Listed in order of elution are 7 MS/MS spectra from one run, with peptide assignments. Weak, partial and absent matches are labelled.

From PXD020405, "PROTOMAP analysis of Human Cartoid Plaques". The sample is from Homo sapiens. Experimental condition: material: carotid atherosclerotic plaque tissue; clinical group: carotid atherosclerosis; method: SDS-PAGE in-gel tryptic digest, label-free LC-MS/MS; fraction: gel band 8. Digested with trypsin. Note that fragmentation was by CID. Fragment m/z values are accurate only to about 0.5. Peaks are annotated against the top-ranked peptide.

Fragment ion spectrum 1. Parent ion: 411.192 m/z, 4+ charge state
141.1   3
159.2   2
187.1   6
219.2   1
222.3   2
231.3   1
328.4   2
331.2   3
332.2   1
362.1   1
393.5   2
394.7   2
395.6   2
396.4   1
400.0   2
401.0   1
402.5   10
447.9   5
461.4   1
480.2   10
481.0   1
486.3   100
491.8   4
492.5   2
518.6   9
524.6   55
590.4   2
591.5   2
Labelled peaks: y5 (590.4), y11+++ (447.9), y12+++ (486.3), y13+++ (524.6), b2 (187.1), y12-H2O+++ (480.2), y13-H2O+++ or b9-NH3++ (518.6)
Candidate peptides:
1. ADDKETC[Propionamide]FAEEGKK | likely

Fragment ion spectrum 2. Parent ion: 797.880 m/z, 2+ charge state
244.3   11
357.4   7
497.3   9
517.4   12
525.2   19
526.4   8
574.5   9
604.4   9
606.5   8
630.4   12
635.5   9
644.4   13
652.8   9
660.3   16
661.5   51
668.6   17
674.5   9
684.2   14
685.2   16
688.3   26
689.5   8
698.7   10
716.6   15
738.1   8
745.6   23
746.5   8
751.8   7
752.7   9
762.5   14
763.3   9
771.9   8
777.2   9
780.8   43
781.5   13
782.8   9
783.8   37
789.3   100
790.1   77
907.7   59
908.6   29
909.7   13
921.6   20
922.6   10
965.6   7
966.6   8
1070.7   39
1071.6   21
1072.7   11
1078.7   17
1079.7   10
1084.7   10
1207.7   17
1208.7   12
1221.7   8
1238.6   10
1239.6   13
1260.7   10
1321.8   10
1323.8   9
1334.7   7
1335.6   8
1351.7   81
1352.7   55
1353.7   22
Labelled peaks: y2 (244.3), y3 (357.4), y4 (517.4), y5 (630.4), y8 (907.7), y9 (1070.7), y10 (1207.7), y10++ (604.4), y11 (1321.8), y11++ (661.5), b4 (525.2), b5 (688.3), b8 (965.6), b9 (1078.7), b10 (1238.6), b11 (1351.7), b10-NH3 (1221.7), b11-NH3 (1334.7), a4 (497.3), a5 (660.3), p-H2O++ (789.3), b4 M+1 (526.4), b5 M+1 (689.5), y8 M+1 (908.6), y9 M+1 (1071.6), b9 M+1 (1079.7), y10 M+1 (1208.7), b11 M+1 (1352.7)
Candidate peptides:
1. C[Propionamide]VNHYGGYLC[Carbamidomethyl]LPK | likely

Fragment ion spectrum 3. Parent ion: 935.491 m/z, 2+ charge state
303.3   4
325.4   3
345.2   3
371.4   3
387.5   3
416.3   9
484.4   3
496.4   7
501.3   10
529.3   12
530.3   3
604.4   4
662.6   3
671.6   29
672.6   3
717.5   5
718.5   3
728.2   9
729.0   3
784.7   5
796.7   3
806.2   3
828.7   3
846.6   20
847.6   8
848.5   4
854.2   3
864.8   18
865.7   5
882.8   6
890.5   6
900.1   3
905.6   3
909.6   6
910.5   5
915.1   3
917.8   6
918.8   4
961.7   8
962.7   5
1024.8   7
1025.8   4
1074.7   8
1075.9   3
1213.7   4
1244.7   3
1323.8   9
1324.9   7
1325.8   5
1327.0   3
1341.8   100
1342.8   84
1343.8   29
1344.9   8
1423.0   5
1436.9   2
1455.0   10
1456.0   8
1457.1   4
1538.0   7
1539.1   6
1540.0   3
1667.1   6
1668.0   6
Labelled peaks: y5 (604.4), y6 (717.5), y7 (846.6), y8 (961.7), y9 (1074.7), y10 (1244.7), y11 (1341.8), y11++ (671.6), y12 (1455.0), y12++ (728.2), y13++ (784.7), y14++ (864.8), y15++ (900.1), b3 (303.3), b4 (416.3), b5 (529.3), b7 (796.7), b8 (909.6), b9 (1024.8), b12 (1423.0), b13 (1538.0), b14 (1667.1), y7-H2O (828.7), y11-H2O (1323.8), y12-H2O (1436.9), a5 (501.3), b5 M+1 (530.3), y6 M+1 (718.5), y7 M+1 (847.6), y8 M+1 (962.7), b9 M+1 (1025.8), y11 M+1 (1342.8), y12 M+1 (1456.0), b13 M+1 (1539.1), b14 M+1 (1668.0)
Candidate peptides:
1. AAC[Carbamidomethyl]LLPK[Acetyl]LDELRDEGK | probable
Taxon: Homo sapiens

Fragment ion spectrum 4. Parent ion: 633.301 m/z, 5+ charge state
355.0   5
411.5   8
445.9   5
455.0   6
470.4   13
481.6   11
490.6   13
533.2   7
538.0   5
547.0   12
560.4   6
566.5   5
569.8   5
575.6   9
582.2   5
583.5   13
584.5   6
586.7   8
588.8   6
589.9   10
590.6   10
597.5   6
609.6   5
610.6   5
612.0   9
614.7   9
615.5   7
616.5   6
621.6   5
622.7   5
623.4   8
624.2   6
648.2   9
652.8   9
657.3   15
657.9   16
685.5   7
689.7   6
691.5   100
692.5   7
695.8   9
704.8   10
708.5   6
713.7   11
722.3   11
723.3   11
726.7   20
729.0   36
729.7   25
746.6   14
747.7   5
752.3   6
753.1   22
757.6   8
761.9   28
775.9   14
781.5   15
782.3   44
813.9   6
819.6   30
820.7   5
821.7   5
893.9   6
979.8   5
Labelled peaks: none made
Candidate peptides: not identified

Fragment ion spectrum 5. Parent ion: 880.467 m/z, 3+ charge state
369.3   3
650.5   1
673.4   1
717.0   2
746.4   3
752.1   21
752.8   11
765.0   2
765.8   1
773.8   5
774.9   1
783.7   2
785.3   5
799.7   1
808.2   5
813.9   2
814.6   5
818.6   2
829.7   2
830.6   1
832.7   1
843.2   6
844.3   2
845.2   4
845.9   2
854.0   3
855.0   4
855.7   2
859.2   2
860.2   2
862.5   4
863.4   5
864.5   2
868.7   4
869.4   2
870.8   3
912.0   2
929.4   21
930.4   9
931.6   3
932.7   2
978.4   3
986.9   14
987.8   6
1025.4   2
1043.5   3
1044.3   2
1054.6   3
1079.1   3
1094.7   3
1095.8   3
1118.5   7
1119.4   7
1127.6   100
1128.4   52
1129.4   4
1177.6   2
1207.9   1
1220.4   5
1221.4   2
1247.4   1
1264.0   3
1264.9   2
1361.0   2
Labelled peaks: y7 (818.6), y9 (1094.7), y15++ (929.4), y16++ (986.9), y19++ (1127.6), y19+++ (752.1), y21++ (1220.4), b15++ (855.0), b4-H2O (369.3)
Candidate peptides:
1. ISSVPAIN[Deamidated]NRLEHLYLNNNSIEK | possible
2. ISSVPAINN[Deamidated]RLEHLYLNNNSIEK | unlikely
The site of the modification is ambiguous.
Taxon: Homo sapiens

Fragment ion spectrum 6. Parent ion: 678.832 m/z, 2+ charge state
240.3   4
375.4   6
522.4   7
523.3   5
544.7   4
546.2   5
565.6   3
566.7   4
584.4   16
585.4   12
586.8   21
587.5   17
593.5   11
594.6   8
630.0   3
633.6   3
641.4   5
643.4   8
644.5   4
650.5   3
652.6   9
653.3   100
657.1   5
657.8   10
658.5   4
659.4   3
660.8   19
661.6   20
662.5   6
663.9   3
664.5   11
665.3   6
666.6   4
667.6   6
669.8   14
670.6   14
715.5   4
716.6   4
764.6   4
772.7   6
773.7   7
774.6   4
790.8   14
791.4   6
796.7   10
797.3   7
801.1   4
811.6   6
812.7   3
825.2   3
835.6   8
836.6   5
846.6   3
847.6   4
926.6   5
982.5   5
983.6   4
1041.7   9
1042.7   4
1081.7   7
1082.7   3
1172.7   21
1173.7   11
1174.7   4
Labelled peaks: none made
Candidate peptides: unidentified

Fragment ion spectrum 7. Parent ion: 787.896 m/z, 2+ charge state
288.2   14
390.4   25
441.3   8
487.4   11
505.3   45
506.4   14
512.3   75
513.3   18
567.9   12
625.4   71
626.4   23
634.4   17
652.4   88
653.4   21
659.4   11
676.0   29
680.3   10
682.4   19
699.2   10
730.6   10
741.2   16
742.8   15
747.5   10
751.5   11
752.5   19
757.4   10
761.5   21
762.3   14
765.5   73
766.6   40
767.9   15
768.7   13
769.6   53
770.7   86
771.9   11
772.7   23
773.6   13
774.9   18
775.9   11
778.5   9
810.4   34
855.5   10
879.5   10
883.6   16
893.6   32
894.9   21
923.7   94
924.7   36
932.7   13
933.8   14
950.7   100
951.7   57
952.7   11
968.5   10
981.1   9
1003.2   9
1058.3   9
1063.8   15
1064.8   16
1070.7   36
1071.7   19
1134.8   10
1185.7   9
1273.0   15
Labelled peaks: y3 (390.4), y4 (505.3), y5 (652.4), y6 (765.5), y7 (893.6), y8 (950.7), y9 (1063.8), y10 (1134.8), y10++ (567.9), y12++ (676.0), b4 (441.3), b5 (512.3), b6 (625.4), b7 (682.4), b8 (810.4), b9 (923.7), b10 (1070.7), b11 (1185.7), y5-H2O (634.4), y6-H2O (747.5), y4 M+1 (506.4), b5 M+1 (513.3), b6 M+1 (626.4), y5 M+1 (653.4), y6 M+1 (766.6), b9 M+1 (924.7), y8 M+1 (951.7), b10 M+1 (1071.7)
Candidate peptides:
1. E[Dehydrated]LSEALGQIFDSQR | possible
2. ELS[Dehydrated]EALGQIFDSQR | unlikely
3. ELSE[Dehydrated]ALGQIFDSQR | unlikely
The site of the modification is ambiguous.
Taxon: Homo sapiens